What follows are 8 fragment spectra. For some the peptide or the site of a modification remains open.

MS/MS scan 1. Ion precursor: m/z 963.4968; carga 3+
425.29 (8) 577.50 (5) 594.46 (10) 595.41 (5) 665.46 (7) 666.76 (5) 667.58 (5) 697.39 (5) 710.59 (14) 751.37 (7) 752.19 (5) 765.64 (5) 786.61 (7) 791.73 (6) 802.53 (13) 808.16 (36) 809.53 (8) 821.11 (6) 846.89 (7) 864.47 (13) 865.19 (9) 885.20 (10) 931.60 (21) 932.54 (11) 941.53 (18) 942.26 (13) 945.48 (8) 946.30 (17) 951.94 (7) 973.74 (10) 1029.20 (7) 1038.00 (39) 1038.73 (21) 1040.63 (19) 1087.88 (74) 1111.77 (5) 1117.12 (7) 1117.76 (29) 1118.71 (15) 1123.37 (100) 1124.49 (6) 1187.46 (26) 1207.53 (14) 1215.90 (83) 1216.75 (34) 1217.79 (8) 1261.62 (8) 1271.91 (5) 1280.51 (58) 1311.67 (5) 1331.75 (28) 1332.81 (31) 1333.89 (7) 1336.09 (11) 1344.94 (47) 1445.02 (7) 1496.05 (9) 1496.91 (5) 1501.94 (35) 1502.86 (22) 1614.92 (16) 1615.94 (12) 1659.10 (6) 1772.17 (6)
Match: SLEEGQAVEFEVVEGDR[+10.0083]GPQAANVVK[+8.0142]L (confidence 0.90)
Precursor error: +0.1 ppm | Bonds covered: 10 of 26 | Protein match: Cold shock protein CspA (cspA, Q7A2R8) | Neutral mass: 2887.469 Da | Residues the ladder does not order: S1-L2, F10-G15, D16-V24, V25-L27
Fragment ions:
- 697.39: b7-H2O
- 802.53: b15++
- 973.74: y18++
- 1029.20: y19-H2O++
- 1038.00: y19++
- 1087.88: y20++
- 1123.37: y21++
- 1187.46: y22++
- 1215.90: y23++
- 1261.62: b24++
- 1280.51: y24++
- 1344.94: y25++

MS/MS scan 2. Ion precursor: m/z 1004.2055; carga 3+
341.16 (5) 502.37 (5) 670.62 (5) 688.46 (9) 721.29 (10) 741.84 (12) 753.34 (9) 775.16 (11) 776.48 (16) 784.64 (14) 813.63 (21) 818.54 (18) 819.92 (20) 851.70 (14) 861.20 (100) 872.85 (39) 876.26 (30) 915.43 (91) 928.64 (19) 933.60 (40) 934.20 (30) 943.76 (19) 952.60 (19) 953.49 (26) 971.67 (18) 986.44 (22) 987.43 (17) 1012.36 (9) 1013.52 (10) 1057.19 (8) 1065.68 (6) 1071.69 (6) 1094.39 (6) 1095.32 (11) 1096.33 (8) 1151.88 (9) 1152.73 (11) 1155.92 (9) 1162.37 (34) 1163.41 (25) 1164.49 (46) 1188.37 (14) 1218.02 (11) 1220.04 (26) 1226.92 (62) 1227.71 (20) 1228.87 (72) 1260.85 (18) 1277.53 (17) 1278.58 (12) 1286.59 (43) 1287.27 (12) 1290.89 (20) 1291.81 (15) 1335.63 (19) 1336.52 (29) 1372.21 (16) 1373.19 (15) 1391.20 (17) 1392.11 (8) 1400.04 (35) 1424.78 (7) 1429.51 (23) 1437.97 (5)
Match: VIQVDEPALR[+10.0083]EGLPLR[+10.0083]SEYHEQYLK[+8.0142] (confidence 0.90)
Precursor error: +1.0 ppm | Bonds covered: 11 of 24 | Protein match: 5-methyltetrahydropteroyltriglutamate--homocysteine methyltransferase (metE, A6QE38) | Neutral mass: 3009.595 Da | Residues the ladder does not order: V1-I2, P7-E11, G12-E18, Y19-H20, L24-K25
Fragment ions:
- 341.16: b3
- 688.46: y5
- 861.20: b22+++
- 876.26: y14++
- 915.43: b23+++
- 933.60: y23+++
- 1012.36: b18++
- 1162.37: b20++
- 1164.49: y19++
- 1226.92: b21++
- 1228.87: y20++
- 1260.85: b11
- 1286.59: y21++
- 1290.89: b22++
- 1335.63: y22++
- 1372.21: b23++
- 1400.04: y23++

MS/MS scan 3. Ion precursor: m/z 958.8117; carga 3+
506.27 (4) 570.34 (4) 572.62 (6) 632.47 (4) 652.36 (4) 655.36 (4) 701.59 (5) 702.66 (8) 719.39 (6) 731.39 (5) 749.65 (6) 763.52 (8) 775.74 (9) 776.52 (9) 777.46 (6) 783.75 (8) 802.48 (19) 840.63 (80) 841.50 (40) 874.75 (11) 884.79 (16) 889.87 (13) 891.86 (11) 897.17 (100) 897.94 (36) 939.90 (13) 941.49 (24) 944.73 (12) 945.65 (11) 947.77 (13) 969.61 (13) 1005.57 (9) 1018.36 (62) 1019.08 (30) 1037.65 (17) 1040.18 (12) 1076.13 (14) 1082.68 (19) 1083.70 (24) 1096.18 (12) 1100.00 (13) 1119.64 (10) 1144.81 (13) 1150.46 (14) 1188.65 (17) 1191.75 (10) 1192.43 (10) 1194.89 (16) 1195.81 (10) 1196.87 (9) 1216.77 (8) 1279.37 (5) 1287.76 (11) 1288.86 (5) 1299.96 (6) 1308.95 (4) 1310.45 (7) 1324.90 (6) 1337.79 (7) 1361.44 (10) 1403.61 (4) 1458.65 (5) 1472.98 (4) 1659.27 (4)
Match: SHHNVGGLPEDMEFELIEPINTLFK[+8.0142] (confidence 0.90)
Precursor error: -0.6 ppm | Bonds covered: 9 of 24 | Protein match: GMP synthase [glutamine-hydrolyzing] (guaA, A6QE71) | Neutral mass: 2873.413 Da | Residues the ladder does not order: S1-V5, G7-L8, P9-D11, M12-E13, E15-L16, P19-K25
Fragment ions:
- 572.62: b11++
- 632.47: b6
- 702.66: b13++
- 775.74: b14++
- 802.48: b8
- 840.63: y7 or b15++
- 897.17: b16++
- 944.73: b17-H2O++
- 969.61: y8
- 1018.36: b18++
- 1082.68: y9
- 1150.46: y20++
- 1324.90: y11
- 1403.61: b13

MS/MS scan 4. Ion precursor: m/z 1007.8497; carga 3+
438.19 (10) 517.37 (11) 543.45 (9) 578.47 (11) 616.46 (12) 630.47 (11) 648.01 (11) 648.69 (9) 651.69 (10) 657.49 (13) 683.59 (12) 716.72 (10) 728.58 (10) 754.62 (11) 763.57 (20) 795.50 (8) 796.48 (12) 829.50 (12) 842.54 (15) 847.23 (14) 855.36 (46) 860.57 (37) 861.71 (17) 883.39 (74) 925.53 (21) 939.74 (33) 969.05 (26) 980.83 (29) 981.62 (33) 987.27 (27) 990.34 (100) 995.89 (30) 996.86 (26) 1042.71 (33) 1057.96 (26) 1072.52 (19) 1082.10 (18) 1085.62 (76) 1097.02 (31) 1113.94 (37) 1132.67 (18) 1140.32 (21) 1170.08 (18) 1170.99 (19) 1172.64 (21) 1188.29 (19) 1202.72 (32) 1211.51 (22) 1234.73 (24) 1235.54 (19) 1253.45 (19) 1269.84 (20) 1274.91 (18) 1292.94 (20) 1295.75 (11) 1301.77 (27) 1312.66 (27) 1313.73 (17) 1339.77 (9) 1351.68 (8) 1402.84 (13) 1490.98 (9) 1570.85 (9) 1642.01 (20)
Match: ALAAGGHAVMLGSLLAGTEESPGATEIFQGR[+10.0083] (confidence 0.90)
Precursor error: +0.3 ppm | Bonds covered: 10 of 30 | Protein match: Inosine-5'-monophosphate dehydrogenase (guaB, P65169) | Neutral mass: 3020.527 Da | Residues the ladder does not order: A1-H7, A8-G12, S13-G17, P22-A24, T25-E26, F28-R31
Fragment ions:
- 517.37: y4
- 543.45: y10++
- 578.47: b7
- 630.47: y5
- 651.69: y12++
- 796.48: b18++
- 842.54: y7-H2O
- 860.57: y7
- 861.71: y7 isotope
- 925.53: b20++
- 969.05: b21++
- 987.27: y19++
- 1072.52: y21++ or b24-H2O++
- 1085.62: y10
- 1172.64: y11
- 1253.45: b27++
- 1301.77: y12
- 1490.98: b17

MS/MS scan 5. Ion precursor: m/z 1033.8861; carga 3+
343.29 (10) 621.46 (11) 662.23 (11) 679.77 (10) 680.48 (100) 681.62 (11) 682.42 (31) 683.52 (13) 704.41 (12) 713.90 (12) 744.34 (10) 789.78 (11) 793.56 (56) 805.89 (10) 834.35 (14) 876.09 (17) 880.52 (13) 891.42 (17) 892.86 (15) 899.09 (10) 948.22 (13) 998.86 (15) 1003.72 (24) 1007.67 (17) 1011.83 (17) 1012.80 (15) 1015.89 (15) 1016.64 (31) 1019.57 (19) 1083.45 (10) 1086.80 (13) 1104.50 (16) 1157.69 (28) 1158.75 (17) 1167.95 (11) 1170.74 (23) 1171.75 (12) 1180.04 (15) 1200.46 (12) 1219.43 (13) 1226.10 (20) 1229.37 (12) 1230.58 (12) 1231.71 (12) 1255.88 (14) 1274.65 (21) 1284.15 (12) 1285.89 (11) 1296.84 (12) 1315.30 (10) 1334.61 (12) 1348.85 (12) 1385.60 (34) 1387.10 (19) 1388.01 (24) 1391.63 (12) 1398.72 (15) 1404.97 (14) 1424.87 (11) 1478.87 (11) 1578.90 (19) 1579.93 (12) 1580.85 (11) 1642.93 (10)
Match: unassigned
Neutral mass: 3098.636 Da

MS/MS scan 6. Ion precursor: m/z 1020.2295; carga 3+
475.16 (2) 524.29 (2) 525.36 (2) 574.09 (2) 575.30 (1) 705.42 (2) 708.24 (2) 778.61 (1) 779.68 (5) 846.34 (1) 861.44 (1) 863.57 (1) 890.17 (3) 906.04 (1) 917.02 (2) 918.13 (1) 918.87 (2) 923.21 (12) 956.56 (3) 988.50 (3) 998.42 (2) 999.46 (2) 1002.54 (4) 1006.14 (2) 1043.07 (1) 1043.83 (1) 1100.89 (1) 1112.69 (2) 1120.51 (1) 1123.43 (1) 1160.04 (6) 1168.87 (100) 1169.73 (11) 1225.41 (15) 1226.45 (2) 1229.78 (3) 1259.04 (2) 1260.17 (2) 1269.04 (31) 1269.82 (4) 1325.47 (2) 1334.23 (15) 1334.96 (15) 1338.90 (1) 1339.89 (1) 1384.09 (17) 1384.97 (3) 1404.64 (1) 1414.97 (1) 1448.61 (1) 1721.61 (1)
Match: YEVMSIPTLIVFK[+8.0142]DGQPVDK[+8.0142]VVGFQPK[+8.0142] (confidence 0.99)
Precursor error: -0.3 ppm | Bonds covered: 7 of 26 | Protein match: Thioredoxin (trxA, P0A0K6) | Neutral mass: 3057.667 Da | Residues the ladder does not order: Y1-E2, P7-I10, V11-Q16, P17-K27
Fragment ions:
- 705.42: b6-H2O
- 779.68: y21+++
- 890.17: y24+++
- 923.21: y25+++
- 956.56: y17++
- 1168.87: y21++
- 1225.41: y22++
- 1229.78: y11
- 1269.04: y23++
- 1334.23: y24++
- 1384.09: y25++

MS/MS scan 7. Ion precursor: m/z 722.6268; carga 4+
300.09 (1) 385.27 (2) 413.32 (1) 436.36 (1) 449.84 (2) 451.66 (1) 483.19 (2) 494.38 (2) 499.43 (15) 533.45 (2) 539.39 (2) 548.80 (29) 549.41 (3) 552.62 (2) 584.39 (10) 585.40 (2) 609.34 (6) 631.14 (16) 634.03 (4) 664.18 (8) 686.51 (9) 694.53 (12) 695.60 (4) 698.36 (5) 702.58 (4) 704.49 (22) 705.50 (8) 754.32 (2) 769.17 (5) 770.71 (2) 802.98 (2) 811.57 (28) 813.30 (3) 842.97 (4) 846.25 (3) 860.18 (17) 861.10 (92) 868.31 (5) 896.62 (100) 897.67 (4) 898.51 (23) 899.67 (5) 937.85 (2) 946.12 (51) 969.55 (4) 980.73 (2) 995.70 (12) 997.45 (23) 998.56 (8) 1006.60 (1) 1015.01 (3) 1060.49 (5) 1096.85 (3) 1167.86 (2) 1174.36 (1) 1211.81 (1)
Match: IQEVEGLEVVAVNDLTDDDMLAHLLK[+8.0142] (confidence 0.90)
Precursor error: +0.2 ppm | Bonds covered: 8 of 25 | Neutral mass: 2886.478 Da | Residues the ladder does not order: I1-L7, D14-M20, L21-K26
Fragment ions:
- 499.43: b9++
- 548.80: b10++
- 584.39: b11++
- 631.14: y17+++
- 664.18: y18+++
- 702.58: y6
- 754.32: y13++
- 769.17: b7
- 811.57: y14++
- 861.10: y15++
- 896.62: y16++
- 898.51: b8
- 899.67: b8 isotope
- 946.12: y17++
- 969.55: a9
- 995.70: y18++
- 997.45: b9
- 998.56: b9 isotope

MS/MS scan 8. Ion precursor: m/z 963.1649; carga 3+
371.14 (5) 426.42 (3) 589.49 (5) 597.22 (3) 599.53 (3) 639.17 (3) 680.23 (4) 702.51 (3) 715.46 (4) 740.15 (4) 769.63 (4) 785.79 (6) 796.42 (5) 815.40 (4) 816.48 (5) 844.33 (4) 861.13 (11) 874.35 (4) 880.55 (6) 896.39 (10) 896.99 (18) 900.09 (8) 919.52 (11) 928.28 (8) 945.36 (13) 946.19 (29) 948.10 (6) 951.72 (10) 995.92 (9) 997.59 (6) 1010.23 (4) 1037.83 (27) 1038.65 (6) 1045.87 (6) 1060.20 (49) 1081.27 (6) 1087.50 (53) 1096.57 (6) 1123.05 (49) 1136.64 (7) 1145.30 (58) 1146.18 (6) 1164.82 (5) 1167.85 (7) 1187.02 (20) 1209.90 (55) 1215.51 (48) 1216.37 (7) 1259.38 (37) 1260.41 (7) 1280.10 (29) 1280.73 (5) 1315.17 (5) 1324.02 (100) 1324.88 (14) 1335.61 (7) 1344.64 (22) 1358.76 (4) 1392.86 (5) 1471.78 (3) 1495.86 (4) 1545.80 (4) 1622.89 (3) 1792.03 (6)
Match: IQEVEGLEVVAVNDLTDDDMLAHLLK[+8.0142] (confidence 0.99)
Precursor error: -1.6 ppm | Bonds covered: 12 of 25 | Neutral mass: 2886.473 Da | Residues the ladder does not order: I1-Q2, G6-L7, V12-D14, L15-M20, A22-K26
Fragment ions:
- 371.14: b3
- 589.49: y5
- 702.51: y6
- 816.48: y7-NH3
- 861.13: y15++
- 880.55: b8-H2O
- 896.39: y16++
- 919.52: y25-H2O+++
- 946.19: y17++
- 995.92: y18++
- 997.59: b9
- 1060.20: y19++
- 1096.57: b10
- 1145.30: y21++
- 1209.90: y22++
- 1259.38: y23++
- 1324.02: y24++
- 1392.86: y12
- 1495.86: b14
- 1792.03: y16

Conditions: Material from Staphylococcus aureus subsp. aureus str. Newman was analysed. The digestion used trypsin. Expect fragment mass errors of up to 0.5 m/z.